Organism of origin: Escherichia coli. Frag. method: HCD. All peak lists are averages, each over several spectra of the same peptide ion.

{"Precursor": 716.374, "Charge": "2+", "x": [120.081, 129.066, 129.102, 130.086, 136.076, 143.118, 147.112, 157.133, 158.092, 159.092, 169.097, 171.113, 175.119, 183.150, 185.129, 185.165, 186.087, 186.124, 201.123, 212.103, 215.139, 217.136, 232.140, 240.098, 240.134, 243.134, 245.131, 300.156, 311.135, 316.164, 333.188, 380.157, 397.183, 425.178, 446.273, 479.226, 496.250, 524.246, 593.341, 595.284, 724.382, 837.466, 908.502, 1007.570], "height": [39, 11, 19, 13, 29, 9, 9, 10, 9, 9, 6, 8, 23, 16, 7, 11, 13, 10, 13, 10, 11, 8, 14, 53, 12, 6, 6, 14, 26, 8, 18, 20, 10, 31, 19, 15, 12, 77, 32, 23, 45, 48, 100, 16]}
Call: E[Glu->pyro-Glu]QANVALMFLTGR
Match confidence: very strong, 99%
Mods: cyclisation to pyroglutamate on E1 | Elemental formula: C63H102N18O18S | Backbone bonds with an ion: 11 of 12 | From protein: Aerobic respiration control protein ArcA (arcA, P0A9Q1) | Residues: 71-83
Interpreted peaks: 908.502 [y(8)], 524.246 [b(5)], 240.098 [b(2)], 837.466 [y(7)], 724.382 [y(6)], 120.081 [imm(F)], 593.341 [y(5)], 425.178 [b(4)], 311.135 [b(3)], 595.284 [b(6)], 175.119 [y(1)], 446.273 [y(4)], 333.188 [y(3)], 1007.570 [y(9)], 232.140 [y(2)], 186.087 [internal AN], 496.250 [a(5)], 215.139 [internal LT], 212.103 [a(2)], 157.133 [internal AL-CO], 397.183 [a(4)], 158.092 [y(1)-NH3], 143.118 [internal VA-CO], 217.136 [internal LM-CO], 316.164 [y(3)-NH3], 171.113 [internal VA], 185.129 [internal AL], 245.131 [internal LM]